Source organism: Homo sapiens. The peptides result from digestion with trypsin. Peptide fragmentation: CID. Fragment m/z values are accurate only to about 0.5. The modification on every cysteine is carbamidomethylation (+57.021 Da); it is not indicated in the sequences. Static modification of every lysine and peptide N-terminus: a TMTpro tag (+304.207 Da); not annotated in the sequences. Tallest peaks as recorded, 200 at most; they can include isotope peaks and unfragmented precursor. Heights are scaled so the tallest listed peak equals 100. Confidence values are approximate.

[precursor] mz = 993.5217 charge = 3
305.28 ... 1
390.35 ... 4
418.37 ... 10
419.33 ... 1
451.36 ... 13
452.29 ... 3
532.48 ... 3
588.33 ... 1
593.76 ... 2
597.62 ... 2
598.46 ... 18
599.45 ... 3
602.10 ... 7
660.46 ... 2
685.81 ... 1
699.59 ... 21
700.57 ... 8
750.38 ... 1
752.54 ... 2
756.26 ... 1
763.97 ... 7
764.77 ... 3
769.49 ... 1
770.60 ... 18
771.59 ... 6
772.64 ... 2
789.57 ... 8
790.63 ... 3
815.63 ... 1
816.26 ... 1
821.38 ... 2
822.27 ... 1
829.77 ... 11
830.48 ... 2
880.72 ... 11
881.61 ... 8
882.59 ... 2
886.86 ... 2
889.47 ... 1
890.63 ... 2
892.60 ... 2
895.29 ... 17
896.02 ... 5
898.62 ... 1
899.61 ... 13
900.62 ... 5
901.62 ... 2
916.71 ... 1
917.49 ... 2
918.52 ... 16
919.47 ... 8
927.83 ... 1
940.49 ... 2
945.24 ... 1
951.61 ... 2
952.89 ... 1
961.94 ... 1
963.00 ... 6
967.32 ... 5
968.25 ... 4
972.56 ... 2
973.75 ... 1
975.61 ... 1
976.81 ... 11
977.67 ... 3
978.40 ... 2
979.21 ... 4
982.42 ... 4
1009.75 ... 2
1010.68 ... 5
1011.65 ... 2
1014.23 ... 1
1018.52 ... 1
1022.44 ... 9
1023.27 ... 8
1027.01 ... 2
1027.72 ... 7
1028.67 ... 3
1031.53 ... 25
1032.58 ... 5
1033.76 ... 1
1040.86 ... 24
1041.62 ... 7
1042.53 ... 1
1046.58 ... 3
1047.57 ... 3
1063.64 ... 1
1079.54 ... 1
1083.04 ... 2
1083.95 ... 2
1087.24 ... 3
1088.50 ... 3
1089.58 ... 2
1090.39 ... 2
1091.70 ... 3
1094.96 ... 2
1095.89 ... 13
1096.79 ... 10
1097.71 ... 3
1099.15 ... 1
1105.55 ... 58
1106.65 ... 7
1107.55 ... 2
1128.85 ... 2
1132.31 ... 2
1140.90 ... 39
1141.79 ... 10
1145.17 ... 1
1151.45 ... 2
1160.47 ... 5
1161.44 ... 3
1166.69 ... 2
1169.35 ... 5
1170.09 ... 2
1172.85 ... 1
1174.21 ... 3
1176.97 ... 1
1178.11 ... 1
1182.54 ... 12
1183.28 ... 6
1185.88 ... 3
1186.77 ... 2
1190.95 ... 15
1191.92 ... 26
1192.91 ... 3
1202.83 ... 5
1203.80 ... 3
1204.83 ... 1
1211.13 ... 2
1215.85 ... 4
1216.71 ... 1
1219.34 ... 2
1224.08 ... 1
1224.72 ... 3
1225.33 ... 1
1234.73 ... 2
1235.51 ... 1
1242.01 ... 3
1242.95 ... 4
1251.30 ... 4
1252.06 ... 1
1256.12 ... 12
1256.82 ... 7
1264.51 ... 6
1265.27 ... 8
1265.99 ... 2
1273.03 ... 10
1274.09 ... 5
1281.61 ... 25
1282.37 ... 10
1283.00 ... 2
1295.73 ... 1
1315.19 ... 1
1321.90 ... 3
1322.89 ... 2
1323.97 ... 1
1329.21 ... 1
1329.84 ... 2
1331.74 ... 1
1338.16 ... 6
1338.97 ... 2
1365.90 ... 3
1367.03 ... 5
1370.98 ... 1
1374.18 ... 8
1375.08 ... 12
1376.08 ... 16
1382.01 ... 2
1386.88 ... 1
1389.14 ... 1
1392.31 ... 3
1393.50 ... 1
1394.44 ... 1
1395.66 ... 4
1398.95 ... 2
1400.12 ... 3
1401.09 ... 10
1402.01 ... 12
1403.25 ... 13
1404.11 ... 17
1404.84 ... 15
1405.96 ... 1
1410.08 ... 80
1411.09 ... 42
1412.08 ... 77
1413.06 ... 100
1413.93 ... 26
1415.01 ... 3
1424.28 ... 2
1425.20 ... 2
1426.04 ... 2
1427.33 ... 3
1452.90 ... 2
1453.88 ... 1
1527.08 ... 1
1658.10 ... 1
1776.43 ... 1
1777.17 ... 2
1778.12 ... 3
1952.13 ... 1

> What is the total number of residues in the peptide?
19 residues in total.

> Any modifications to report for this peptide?
No, none.

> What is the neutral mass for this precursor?
2977.543 Da = 3 × (m/z − 1.00728).

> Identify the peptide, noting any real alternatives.
INQEEQRPVQMMYQEATFK (confidence 99%)

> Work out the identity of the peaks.
a1 = 390.35, b1 = 418.37, b1 M+1 = 419.33, y1 = 451.36, y1 M+1 = 452.29, b2 = 532.48, y2 = 598.46, y2 M+1 = 599.45, b3 = 660.46, y3 = 699.59, y3 M+1 = 700.57, y4-H2O = 752.54, b10^2 = 763.97, y4 = 770.60, b4 = 789.57, b4 M+1 = 790.63, b11^2 = 829.77, b12^2 = 895.29, y5 = 899.61, b5 = 918.52, b5 M+1 = 919.47, b13^2 = 976.81, y6 = 1027.72, y14^2 or b14-H2O^2 = 1031.53, b14^2 = 1040.86, b6 = 1046.58, y15^2 = 1095.89, b16^2 = 1140.90, b7 = 1202.83, b7 M+1 = 1203.80, y18^2 = 1281.61, y8 = 1321.90, y8 M+1 = 1322.89

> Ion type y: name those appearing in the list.
y1, y2, y3, y4, y5, y6, y8, y15 and y18.

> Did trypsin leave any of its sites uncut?
No missed cleavages.